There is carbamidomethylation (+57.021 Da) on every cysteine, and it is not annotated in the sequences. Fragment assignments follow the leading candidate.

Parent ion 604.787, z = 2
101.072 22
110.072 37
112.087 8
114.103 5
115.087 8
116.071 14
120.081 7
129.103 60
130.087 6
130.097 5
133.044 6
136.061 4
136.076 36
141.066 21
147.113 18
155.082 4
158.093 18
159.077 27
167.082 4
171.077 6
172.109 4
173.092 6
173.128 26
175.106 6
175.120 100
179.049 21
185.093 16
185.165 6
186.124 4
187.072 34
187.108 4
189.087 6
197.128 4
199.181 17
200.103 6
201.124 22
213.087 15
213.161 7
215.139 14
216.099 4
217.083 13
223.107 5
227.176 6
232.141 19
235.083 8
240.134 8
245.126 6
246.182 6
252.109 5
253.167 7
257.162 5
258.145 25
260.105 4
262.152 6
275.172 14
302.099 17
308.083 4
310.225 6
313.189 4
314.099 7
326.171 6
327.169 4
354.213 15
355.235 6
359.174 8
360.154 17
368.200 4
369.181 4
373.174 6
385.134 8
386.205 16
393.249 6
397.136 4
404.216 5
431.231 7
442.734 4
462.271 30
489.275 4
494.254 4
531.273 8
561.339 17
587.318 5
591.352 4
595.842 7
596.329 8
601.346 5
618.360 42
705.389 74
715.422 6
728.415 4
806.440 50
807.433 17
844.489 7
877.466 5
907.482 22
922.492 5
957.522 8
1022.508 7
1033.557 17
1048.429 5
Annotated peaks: 175.120 = y1 +R | 262.152 = y2 +S | 462.271 = y4 +SL | 561.339 = y5 +V | 618.360 = y6 +G | 705.389 = y7 +S | 806.440 = y8 +T | 907.482 = y9 +T | 1022.508 = y10 +D | 187.072 = b2 +AD | 302.099 = b3 +D | 158.093 = y1-NH3 | 245.126 = y2-NH3 | 385.134 = b4-H2O | 159.077 = a2 | 112.087 = imm R-NH3
Top candidate: ADDTTSGVSLSR
Confidence in the match: probable
Mods: none
Chemical formula: C47H81N15O22
Bonds covered: 9 of 11
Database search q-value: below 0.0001
Protein match: Alpha-1,3-glucanase (NCU08473, Q7RV24)
Residues: 59-70
Species: Neurospora crassa
Measured neutral mass: 1207.559 Da

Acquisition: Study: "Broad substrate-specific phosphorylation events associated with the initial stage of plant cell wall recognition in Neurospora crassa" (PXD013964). Biological source: Neurospora crassa. The peptides result from digestion with trypsin. Data acquired on Q Exactive.